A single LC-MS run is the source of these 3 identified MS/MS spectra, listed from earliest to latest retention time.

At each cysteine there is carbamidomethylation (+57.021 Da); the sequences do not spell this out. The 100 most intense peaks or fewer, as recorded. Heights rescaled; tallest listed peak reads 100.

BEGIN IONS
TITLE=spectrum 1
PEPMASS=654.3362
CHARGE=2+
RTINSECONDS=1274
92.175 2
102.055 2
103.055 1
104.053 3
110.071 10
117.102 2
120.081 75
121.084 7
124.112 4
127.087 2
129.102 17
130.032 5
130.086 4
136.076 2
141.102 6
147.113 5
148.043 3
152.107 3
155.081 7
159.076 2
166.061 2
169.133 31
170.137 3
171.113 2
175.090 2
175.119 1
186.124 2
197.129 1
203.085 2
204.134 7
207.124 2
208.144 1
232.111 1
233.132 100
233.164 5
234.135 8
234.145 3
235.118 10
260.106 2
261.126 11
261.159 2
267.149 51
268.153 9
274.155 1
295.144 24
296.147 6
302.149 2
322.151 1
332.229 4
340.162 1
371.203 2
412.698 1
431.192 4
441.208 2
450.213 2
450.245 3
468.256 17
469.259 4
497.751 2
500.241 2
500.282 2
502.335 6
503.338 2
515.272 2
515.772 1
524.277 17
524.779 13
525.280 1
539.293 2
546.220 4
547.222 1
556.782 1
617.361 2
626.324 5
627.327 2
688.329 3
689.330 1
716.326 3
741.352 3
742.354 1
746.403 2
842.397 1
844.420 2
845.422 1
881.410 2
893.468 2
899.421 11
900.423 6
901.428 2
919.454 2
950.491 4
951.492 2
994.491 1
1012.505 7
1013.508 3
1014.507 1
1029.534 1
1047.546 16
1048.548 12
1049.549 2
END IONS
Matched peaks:
- 102.055: imm. E
- 104.053: imm. M
- 120.081: imm. F
- 121.084: imm. F 13C
- 127.087: internal PG-CO
- 129.102: y1-H2O
- 130.086: y1-NH3
- 147.113: y1
- 155.081: internal PG
- 171.113: internal GI
- 186.124: y2-H2O
- 197.129: b2-CH4SO
- 204.134: y2
- 233.132: a2
- 234.135: a2 13C
- 261.126: b2
- 302.149: internal PGF
- 332.229: y3
- 431.192: internal PGFE
- 502.335: y5
- 503.338: y5 13C
- 515.272: y10-H2O 2+
- 515.772: y10-H2O 2+ 13C
- 524.277: y10 2+
- 524.779: y10 2+ 13C
- 525.280: y10 2+ 13C2
- 546.220: internal PGFED
- 547.222: internal PGFED 13C
- 617.361: y6
- 746.403: y7
- 893.468: y8
- 950.491: y9
- 951.492: y9 13C
- 1029.534: y10-H2O
- 1047.546: y10
- 1048.548: y10 13C
- 1049.549: y10 13C2
Rank 1: M(+15.99)IPGFEDGIKGK
Match confidence: confident
Elemental formula: C58H94N14O18S | Source protein: Trigger factor (tig, B6EHK2)

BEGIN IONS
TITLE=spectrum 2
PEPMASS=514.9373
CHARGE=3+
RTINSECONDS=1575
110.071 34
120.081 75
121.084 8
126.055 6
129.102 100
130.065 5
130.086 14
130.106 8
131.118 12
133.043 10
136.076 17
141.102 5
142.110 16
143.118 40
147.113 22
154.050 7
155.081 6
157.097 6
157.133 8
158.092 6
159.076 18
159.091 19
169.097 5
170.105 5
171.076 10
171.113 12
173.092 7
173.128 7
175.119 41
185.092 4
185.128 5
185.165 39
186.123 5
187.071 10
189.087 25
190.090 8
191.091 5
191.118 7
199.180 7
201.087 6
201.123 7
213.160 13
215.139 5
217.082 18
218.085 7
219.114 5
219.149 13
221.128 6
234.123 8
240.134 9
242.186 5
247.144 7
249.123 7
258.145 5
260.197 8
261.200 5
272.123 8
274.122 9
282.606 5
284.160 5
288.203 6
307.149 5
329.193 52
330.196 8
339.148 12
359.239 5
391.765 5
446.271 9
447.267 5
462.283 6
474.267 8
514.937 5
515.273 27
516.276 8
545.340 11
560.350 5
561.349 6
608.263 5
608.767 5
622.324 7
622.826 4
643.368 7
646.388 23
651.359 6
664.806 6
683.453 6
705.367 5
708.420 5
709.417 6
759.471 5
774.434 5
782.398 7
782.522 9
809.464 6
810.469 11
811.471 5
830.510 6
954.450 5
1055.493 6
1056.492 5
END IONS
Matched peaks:
- 158.092: y1-NH3
- 159.076: a2
- 159.091: imm. W
- 175.119: y1
- 187.071: b2
- 329.193: y3
- 330.196: y3 13C
- 514.937: p 3+
- 622.324: y10 2+
- 622.826: y10 2+ 13C
- 643.368: y5
Rank 1: DALKDVEEKWPGR
Match confidence: confident
Elemental formula: C68H107N19O22 | Source protein: Acetylornithine deacetylase (argE, B6EMN5)

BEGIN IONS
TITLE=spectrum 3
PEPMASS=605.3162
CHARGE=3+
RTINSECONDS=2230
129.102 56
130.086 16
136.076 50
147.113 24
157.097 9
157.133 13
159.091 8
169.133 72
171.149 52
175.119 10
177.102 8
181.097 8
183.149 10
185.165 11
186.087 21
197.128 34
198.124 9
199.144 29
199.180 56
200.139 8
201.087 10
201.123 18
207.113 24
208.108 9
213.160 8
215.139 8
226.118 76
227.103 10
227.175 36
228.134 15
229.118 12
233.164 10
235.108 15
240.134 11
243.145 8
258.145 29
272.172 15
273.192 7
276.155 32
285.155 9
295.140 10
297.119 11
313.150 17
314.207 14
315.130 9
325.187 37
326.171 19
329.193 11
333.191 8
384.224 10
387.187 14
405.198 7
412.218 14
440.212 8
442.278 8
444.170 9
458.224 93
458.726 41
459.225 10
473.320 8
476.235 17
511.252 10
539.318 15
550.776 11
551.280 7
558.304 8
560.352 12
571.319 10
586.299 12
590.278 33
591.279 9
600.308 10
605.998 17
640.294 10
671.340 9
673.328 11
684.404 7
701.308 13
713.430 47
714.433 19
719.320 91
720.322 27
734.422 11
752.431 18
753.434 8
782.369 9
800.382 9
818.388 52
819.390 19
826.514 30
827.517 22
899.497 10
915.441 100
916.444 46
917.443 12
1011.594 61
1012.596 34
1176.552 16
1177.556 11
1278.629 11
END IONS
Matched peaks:
- 129.102: y1-H2O
- 130.086: y1-NH3
- 147.113: y1
- 199.180: a2
- 227.175: b2
- 258.145: y2-H2O
- 276.155: y2
- 285.155: internal QVG
- 295.140: internal SPQ-H2O
- 297.119: internal ENA-H2O
- 313.150: internal SPQ
- 314.207: b3
- 315.130: internal ENA
- 325.187: internal PQV
- 326.171: internal PVE
- 387.187: y3-H2O
- 405.198: y3
- 412.218: internal SPQV
- 440.212: internal PVEN
- 444.170: internal ENAE
- 458.224: y8 2+
- 458.726: y8 2+ 13C
- 459.225: y8 2+ 13C2
- 476.235: y4
- 511.252: internal PVENA
- 539.318: b5
- 586.299: internal PQVGGF
- 590.278: y5
- 591.279: y5 13C
- 640.294: internal PVENAE
- 701.308: y6-H2O
- 719.320: y6
- 720.322: y6 13C
- 734.422: b8-H2O
- 752.431: b8
- 753.434: b8 13C
- 800.382: y7-H2O
- 818.388: y7
- 819.390: y7 13C
- 899.497: b9
- 915.441: y8
- 916.444: y8 13C
- 917.443: y8 13C2
- 1176.552: y11
- 1177.556: y11 13C
Rank 1: LLSPQVGGFPVENAEEK
Match confidence: confident
Elemental formula: C81H128N20O27 | Source protein: Oligopeptide transport system permease protein B (oppA, B6EH49)

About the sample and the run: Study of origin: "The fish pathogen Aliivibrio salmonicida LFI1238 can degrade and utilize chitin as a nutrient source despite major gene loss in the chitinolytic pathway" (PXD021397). The sample material stems from Aliivibrio salmonicida LFI1238. Sample details: strain: LFI1238; medium: minimal medium with 1% beta-chitin as sole carbon source; time: mid-exponential phase. Proteolysis: trypsin. The fragmentation method was HCD, and the measurements were made on Q Exactive.